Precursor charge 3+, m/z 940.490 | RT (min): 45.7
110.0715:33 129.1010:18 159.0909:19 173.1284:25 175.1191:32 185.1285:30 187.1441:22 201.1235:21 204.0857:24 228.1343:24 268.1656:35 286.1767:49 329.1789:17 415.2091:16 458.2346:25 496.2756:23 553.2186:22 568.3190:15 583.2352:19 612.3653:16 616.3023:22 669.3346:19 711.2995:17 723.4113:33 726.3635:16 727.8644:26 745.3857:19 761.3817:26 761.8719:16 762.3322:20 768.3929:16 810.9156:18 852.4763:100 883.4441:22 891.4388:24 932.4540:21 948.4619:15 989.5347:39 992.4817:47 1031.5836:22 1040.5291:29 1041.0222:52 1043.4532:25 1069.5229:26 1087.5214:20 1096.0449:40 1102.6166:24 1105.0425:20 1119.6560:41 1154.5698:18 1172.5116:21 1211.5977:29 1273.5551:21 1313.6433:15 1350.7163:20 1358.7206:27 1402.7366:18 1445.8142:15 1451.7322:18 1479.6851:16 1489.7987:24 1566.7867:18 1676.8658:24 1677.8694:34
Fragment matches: {"415.2091": "y3 +HMK", "852.4763": "y7", "989.5347": "y8 +H", "1102.6166": "y9 +I", "1402.7366": "y13", "1489.7987": "y14 +S", "883.4441": "y16²⁺ +FE", "1040.5291": "y19²⁺ +GQE", "185.1285": "b2 +LA", "286.1767": "b3 +T", "612.3653": "b6 +LNV", "129.1010": "y1-H2O", "1096.0449": "y20-NH3²⁺", "268.1656": "b3-H2O", "496.2756": "b5-NH3", "723.4113": "b7-NH3", "1313.6433": "b12-NH3", "329.1789": "internal TLN", "110.0715": "imm. H", "1041.0222": "y19²⁺ 13C"}
Proposed peptide: LATLNVQGQEFESGGSVIHPLNLHMK, probable
PTMs: none | Theoretical neutral mass: 2818.4436 Da | Share of listed intensity explained: 39% | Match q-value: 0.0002 | Source protein: Prenylcysteine oxidase 1 (PCYOX1, F1N2K1) | Protein positions: 78-103 | Protein's organism: Bos taurus | Observed mass: 2818.448 Da | Residues whose order the peaks leave open: L1-A2, L4-V6, G8-E10, F11-E12, G14-V17, P20-L23, H24-K26
Probably co-isolated: KWDTC[+57.0215]APEVILHAVGGK/2 at m/z 940.98, with y6 568.3190, y11 1119.6560, y13 1350.7163, y15 1566.7867

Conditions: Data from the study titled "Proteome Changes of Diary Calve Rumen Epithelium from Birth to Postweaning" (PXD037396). The specimen is from Bos taurus. Sample details: strain: Holstein; material: rumen epithelium. Protein cleavage by trypsin. The spectra come from Q Exactive HF, and fragmentation was by HCD.